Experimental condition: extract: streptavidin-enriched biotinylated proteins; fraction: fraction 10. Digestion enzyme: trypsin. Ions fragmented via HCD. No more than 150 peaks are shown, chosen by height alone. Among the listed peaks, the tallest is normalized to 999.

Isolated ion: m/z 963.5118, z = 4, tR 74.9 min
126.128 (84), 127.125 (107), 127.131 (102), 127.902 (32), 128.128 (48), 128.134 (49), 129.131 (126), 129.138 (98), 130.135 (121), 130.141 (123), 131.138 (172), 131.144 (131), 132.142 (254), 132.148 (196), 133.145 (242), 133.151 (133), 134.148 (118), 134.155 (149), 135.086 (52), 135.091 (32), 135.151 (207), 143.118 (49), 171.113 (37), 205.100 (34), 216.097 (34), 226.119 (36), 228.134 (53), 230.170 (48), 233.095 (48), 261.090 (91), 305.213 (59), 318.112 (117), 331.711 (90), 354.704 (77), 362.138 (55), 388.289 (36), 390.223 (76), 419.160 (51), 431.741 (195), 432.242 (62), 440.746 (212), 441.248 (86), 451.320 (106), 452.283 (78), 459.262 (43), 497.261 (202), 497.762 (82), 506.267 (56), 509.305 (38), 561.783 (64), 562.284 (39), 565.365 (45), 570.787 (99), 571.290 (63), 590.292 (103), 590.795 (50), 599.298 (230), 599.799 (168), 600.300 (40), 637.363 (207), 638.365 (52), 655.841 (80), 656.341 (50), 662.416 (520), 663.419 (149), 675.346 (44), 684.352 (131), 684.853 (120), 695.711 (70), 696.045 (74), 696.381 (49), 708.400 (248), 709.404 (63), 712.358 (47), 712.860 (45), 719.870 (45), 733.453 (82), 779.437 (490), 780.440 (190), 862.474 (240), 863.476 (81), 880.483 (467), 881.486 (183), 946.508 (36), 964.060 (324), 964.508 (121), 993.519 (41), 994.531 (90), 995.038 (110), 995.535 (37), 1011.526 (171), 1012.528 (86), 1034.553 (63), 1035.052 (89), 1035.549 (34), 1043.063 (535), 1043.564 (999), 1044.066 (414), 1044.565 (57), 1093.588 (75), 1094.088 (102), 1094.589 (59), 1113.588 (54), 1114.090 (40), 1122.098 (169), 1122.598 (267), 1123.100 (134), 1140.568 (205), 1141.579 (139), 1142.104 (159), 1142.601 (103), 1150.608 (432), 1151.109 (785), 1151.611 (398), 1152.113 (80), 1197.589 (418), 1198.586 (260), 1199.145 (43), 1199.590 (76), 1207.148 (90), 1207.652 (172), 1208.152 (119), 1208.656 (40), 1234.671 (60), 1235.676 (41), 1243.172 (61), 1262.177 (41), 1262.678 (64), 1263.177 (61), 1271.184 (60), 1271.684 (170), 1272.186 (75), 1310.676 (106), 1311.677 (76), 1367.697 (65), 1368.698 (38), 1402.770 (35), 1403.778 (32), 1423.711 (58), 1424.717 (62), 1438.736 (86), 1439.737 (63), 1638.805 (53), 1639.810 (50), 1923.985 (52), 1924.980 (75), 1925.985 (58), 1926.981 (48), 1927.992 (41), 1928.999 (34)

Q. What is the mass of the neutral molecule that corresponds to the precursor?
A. (m/z − 1.00728) × 4 = 3850.018 Da.

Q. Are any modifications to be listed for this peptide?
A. Yes, as follows: a TMTpro tag on the N-terminus and a TMTpro tag on K33.

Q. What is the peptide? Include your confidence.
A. [TMTpro]-FGQAATMEGIGAIGGTPPAFNRPAPGAEFAPNK[TMTpro], probability 0.99

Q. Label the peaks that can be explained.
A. y1 451.320; y2 565.365; y3 662.416; y3²⁺ 331.711; y4 733.453; y9 1234.671; y11 1402.770; y16²⁺ 994.531; y17²⁺ 1043.063; y17³⁺ 695.711; y18²⁺ 1093.588; y19²⁺ 1122.098; y20²⁺ 1150.608; y21²⁺ 1207.148; y23²⁺ 1271.184; b1 452.283; b2 509.305; b3 637.363; b4 708.400; b5 779.437; b6 880.483; b7 1011.526; b8 1140.568; b9 1197.589; b10 1310.676; b11 1367.697; b12 1438.736; y17-NH3²⁺ 1034.553; y19-NH3²⁺ 1113.588; y20-NH3²⁺ 1142.104; y23-H2O²⁺ 1262.177; b6-H2O 862.474; b7-H2O 993.519; internal GI-CO 143.118; internal GI 171.113; internal TM-CO 205.100; internal GGT 216.097; internal APG 226.119; internal GIG 228.134; internal TM 233.095; internal ME 261.090; internal MEG 318.112; internal TME 362.138; internal TMEG 419.160; intact tag 305.213; reporter ion 126.128; reporter ion 127.125; reporter ion 127.131; reporter ion 128.128; reporter ion 128.134; reporter ion 129.131; reporter ion 129.138; reporter ion 130.135; reporter ion 130.141; reporter ion 131.138; reporter ion 131.144; reporter ion 132.142; reporter ion 132.148; reporter ion 133.145; reporter ion 133.151; reporter ion 134.148; reporter ion 134.155; reporter ion 135.151; b3 13C 638.365; y3 13C 663.419; y17³⁺ 13C 696.045; y17³⁺ 13C2 696.381; b4 13C 709.404; b5 13C 780.440; b6-H2O 13C 863.476; b6 13C 881.486; y16²⁺ 13C 995.038; y16²⁺ 13C2 995.535; b7 13C 1012.528; y17-NH3²⁺ 13C 1035.052; y17-NH3²⁺ 13C2 1035.549; y17²⁺ 13C 1043.564; y17²⁺ 13C2 1044.066; y17²⁺ 13C3 1044.565; y18²⁺ 13C 1094.088; y18²⁺ 13C2 1094.589; y19-NH3²⁺ 13C 1114.090; y19²⁺ 13C 1122.598; y19²⁺ 13C2 1123.100; b8 13C 1141.579; y20-NH3²⁺ 13C 1142.601; y20²⁺ 13C 1151.109; y20²⁺ 13C2 1151.611; y20²⁺ 13C3 1152.113; b9 13C 1198.586; b9 13C2 1199.590; y21²⁺ 13C 1207.652; y21²⁺ 13C2 1208.152; y21²⁺ 13C3 1208.656; y9 13C 1235.676; y23-H2O²⁺ 13C 1262.678; y23-H2O²⁺ 13C2 1263.177; y23²⁺ 13C 1271.684; y23²⁺ 13C2 1272.186; b10 13C 1311.677; b11 13C 1368.698; y11 13C 1403.778; b12 13C 1439.737

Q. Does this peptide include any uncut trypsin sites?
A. No missed sites.

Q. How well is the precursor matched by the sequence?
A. A theoretical m/z of 963.5103 puts the error at +1.5 ppm.

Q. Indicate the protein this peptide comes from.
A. Non-POU domain-containing octamer-binding protein (Nono, Q99K48), residues 437 to 469.